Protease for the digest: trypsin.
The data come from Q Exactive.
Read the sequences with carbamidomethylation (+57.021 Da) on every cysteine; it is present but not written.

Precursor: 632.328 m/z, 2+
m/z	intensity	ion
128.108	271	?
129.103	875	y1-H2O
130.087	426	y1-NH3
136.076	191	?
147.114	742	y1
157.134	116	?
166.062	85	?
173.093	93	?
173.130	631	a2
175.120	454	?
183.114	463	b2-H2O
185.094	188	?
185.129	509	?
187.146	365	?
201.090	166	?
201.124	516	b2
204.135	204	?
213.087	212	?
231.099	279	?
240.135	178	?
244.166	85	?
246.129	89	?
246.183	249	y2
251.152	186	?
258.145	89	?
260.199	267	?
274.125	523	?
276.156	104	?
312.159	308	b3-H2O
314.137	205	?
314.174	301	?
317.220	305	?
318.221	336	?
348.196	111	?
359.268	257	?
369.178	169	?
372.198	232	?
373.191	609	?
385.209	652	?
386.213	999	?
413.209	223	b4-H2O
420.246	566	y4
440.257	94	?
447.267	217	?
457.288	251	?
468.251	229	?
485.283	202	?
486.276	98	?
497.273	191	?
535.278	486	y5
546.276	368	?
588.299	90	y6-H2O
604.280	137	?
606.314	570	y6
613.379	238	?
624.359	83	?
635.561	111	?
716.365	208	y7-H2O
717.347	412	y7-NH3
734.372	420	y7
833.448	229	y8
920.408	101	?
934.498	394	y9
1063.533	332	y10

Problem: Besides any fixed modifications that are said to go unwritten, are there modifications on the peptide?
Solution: Yes. The peptide carries the following: deamidation on N8.

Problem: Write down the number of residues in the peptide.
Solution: A total of 12 residues.

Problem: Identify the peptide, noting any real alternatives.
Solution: VTETVQAN(deam)SSVK
Confidence: confident, 99%
Alternatives: none close

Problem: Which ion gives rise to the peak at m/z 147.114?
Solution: For m/z 147.114, the assignment is y1: the last residue (K), charge 1+.